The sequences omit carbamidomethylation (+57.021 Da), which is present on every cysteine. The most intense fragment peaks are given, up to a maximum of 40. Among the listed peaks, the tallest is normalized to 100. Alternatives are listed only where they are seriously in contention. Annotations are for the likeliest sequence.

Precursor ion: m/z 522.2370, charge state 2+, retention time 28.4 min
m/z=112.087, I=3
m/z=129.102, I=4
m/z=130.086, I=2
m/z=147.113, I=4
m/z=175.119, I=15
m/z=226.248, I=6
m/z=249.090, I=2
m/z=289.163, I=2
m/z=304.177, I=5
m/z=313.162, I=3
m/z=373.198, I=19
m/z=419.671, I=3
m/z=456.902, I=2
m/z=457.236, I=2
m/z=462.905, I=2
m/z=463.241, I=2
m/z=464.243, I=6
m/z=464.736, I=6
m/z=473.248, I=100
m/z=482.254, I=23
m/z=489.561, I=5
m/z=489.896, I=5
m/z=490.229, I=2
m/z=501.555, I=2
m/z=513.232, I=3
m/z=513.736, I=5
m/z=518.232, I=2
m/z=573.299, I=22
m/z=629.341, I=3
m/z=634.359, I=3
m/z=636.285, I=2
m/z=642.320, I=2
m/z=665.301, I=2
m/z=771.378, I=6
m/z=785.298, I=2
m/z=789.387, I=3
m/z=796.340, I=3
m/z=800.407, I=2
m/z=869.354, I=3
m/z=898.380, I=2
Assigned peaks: 112.09 -> imm(R-NH3); 175.12 -> y1; 304.18 -> b2; 373.20 -> b3-H3PO4; 473.25 -> precursor-H3PO4²⁺; 513.23 -> precursor-H2O²⁺; 573.30 -> y5; 642.32 -> y6-H3PO4; 771.38 -> b7-H3PO4; 789.39 -> y7-H3PO4; 869.35 -> b7
Best match: RFS[Phospho]PSVDR (near certain)
Modified residues: phosphorylation on S3
Theoretical neutral mass: 1042.4597 Da
Backbone bonds with an ion: 3 of 7
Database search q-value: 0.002
Neutral mass: 1042.459 Da
Order taken from the database: R1-F2, P4-D7

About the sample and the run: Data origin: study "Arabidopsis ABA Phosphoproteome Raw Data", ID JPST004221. Organism: Arabidopsis thaliana. Sample details: strain: Col-0; genotype: wild type; material: root; treatment: abscisic acid (ABA); dose: 50 µM; time: 0 min; extract: phosphopeptide enrichment (HAMMOC). The digesting enzyme was trypsin. Mass spectrometer Q Exactive, fragmentation HCD.